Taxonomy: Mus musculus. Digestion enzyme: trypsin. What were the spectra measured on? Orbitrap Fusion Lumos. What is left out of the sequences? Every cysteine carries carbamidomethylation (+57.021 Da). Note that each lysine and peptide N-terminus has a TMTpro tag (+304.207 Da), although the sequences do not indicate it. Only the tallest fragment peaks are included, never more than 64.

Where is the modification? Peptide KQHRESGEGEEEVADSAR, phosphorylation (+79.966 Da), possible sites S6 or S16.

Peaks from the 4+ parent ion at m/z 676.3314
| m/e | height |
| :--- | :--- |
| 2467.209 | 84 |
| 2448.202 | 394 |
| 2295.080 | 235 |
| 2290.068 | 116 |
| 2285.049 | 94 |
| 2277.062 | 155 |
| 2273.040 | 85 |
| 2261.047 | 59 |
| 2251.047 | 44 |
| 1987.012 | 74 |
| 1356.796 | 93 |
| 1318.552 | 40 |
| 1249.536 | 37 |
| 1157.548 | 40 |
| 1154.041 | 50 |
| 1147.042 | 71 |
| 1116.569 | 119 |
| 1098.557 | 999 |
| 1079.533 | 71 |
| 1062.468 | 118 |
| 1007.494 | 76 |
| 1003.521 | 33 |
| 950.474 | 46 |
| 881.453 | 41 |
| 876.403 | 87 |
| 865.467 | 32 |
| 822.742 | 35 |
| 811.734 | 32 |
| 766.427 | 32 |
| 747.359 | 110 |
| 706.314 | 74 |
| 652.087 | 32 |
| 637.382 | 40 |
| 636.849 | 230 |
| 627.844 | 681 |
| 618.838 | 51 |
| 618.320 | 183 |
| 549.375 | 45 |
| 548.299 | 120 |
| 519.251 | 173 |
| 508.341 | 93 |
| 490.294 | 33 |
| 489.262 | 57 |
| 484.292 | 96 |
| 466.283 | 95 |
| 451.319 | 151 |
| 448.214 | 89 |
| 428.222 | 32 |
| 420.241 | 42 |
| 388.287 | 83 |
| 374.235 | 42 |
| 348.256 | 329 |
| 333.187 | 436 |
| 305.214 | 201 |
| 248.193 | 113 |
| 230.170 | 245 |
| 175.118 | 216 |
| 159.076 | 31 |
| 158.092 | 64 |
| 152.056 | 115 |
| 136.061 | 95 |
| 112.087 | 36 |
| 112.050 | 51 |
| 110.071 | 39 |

Modification site S6, peptide KQHRES[Phospho]GEGEEEVADSAR. S6 accounts for y3+ at 333.187, y5+ at 519.251 and y6+ at 618.320, which S16 cannot do.

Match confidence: 0.99
What each peak is:
110.07 imm. H
112.09 imm. R-NH3
158.09 y1-NH3+
175.12 y1+
305.21 tag ion
333.19 y3+
448.21 y4+
519.25 y5+
618.32 y6+
747.36 y7+
876.40 y8+
1062.47 y10+
1356.80 b6-H3PO4+
1987.01 b12-H3PO4+